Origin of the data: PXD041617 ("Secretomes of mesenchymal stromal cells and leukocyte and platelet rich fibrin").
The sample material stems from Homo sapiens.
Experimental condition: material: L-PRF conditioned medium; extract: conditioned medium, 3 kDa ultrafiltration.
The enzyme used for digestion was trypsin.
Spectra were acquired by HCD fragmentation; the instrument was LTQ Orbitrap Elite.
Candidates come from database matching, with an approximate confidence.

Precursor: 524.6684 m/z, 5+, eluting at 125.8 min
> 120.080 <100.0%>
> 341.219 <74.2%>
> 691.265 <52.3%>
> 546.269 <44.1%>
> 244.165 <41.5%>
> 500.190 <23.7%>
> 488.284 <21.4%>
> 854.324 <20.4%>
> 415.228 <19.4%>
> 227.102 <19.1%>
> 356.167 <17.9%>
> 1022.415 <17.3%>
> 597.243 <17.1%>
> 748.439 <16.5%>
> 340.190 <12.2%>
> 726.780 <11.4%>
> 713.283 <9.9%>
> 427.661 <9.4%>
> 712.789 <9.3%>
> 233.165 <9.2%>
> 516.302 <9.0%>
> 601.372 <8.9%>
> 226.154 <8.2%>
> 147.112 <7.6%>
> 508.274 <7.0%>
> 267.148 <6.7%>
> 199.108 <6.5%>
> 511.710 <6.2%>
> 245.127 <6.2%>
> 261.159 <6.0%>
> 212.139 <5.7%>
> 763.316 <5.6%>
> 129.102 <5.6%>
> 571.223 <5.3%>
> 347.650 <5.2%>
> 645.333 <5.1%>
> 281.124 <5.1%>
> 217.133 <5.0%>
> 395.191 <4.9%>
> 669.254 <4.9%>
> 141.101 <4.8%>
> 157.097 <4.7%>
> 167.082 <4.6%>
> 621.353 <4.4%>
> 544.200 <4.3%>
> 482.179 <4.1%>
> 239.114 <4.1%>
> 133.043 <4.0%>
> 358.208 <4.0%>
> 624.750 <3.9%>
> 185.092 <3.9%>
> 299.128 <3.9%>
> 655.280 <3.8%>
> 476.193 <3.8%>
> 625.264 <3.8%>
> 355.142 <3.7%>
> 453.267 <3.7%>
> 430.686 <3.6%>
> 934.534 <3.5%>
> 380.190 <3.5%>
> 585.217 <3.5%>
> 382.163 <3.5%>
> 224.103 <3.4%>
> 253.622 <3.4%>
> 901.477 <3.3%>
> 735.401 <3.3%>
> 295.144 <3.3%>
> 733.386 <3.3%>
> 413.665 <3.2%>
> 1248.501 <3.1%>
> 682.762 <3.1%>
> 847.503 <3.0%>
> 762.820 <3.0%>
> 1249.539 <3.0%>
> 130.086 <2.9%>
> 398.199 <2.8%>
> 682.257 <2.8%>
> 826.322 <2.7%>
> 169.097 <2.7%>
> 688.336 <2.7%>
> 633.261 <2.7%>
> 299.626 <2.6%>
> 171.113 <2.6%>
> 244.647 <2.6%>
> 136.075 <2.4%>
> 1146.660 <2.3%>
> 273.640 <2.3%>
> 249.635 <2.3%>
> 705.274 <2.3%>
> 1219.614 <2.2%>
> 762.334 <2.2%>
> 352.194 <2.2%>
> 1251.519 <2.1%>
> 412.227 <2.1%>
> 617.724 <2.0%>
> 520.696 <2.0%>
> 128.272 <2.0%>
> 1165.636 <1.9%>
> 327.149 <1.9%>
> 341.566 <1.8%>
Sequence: THTC[Carbamidomethyl]PPC[Carbamidomethyl]PAPELLGGPSVFLFPPK
Est. probability: 99%
Other possibilities: none
Chemical formula: C121H183N29O32S2
Monoisotopic mass: 2618.3025 Da
Mass error: +1.2 ppm
Backbone bonds with an ion: 17 of 23
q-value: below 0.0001
Neutral mass: 2618.306 Da
Matched peaks: 120.08 [F immonium]; 129.10 [y_1-H2O]; 130.09 [y_1-NH3]; 133.04 [C(cam) immonium]; 141.10 [internal PA-CO]; 147.11 [y_1]; 157.10 [internal PS-CO]; 167.08 [internal PS-H2O]; 169.10 [internal PA]; 171.11 [y_3++]; 185.09 [internal PS]; 199.11 [internal PE-CO]; 217.13 [internal FP-CO]; 226.15 [y_2-H2O]; 227.10 [internal PE]; 233.17 [internal FL-CO]; 239.11 [b_2]; 244.17 [y_2]; 244.65 [y_4++]; 245.13 [internal FP]; 261.16 [internal FL]; 299.13 [b_5++]; 341.22 [y_3]; 347.65 [b_6++]; 355.14 [internal C[Carbamidomethyl]PP]; 395.19 [internal PAPE]; 427.66 [b_7++]; 453.27 [internal PELL]; 476.19 [b_8++]; 482.18 [b_4-H2O]; 488.28 [y_4]; 500.19 [b_4]; 508.27 [internal PAPEL]; 511.71 [b_9++]; 516.30 [y_9++]; 597.24 [b_5]; 601.37 [y_5]; 621.35 [y_12-NH3++]; 624.75 [b_11++]; 748.44 [y_6]; 847.50 [y_7]; 854.32 [b_7]; 934.53 [y_8]; 1022.42 [b_9]; 1248.50 [b_11]